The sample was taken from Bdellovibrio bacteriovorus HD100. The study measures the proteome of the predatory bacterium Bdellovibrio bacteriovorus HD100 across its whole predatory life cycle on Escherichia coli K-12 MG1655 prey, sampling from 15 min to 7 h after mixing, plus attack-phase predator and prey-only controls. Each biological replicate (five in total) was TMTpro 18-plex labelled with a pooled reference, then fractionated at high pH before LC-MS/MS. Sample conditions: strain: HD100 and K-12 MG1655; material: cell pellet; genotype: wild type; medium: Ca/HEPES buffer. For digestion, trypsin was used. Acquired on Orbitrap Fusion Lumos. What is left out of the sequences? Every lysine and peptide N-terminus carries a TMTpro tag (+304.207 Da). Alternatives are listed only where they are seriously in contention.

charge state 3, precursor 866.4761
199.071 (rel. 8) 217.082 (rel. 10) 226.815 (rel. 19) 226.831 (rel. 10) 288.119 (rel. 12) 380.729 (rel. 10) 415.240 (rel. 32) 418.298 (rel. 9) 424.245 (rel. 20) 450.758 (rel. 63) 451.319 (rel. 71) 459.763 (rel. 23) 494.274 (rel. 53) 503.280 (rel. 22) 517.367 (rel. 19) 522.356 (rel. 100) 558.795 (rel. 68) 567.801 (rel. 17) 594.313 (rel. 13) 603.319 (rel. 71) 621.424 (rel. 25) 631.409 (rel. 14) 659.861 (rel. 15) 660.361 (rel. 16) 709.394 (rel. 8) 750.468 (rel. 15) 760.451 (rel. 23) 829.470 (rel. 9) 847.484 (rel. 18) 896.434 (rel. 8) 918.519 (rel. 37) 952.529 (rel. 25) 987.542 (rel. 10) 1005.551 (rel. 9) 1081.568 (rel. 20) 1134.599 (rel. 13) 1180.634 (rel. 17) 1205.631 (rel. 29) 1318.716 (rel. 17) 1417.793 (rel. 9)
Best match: LVNESASEALVVESDEVAK
Estimated confidence: 0.99
Error: -1.1 ppm
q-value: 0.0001
Organism: Bdellovibrio bacteriovorus
Labelled peaks: y2 at 522.356 | y1 at 451.319 | b6 at 918.519 | b9 at 1205.631 | y6 at 952.529 | y3 at 621.424 | b4 at 760.451 | y7 at 1081.568 | y5-H2O^2 at 424.245 | b2 at 517.367 | b5 at 847.484 | b10 at 1318.716 | y8 at 1180.634 | y4 at 750.468 | b3 at 631.409 | b8 at 1134.599 | int. ESA at 288.119 | int. ES at 217.082 | b7-H2O at 987.542 | b1 at 418.298 | b11 at 1417.793 | b7 at 1005.551 | b5-H2O at 829.470 | int. ES-H2O at 199.071